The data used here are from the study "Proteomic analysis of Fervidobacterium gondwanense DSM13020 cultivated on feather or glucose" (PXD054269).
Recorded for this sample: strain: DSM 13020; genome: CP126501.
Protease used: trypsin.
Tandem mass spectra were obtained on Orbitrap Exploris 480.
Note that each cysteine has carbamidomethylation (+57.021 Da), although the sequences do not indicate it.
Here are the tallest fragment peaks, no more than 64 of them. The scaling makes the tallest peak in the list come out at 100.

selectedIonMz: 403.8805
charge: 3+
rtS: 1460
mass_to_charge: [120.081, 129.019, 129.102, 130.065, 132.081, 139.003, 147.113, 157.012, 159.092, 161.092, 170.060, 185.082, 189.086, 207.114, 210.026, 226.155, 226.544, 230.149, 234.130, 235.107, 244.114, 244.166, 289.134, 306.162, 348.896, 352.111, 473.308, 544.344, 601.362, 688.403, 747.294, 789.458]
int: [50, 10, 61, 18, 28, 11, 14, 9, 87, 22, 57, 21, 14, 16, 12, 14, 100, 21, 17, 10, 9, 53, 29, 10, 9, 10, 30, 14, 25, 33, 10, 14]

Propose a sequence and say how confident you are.
WFSTSGATKPK [very high]

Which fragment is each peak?
mz,ion
120.081,Imm-F
129.102,y1-H2O
147.113,y1
159.092,Imm-W
226.155,y2-H2O
244.166,y2
306.162,a2
473.308,y4
544.344,y5
601.362,y6
688.403,y7
789.458,y8

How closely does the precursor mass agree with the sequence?
Calculated m/z: 403.8803; error: +0.6 ppm.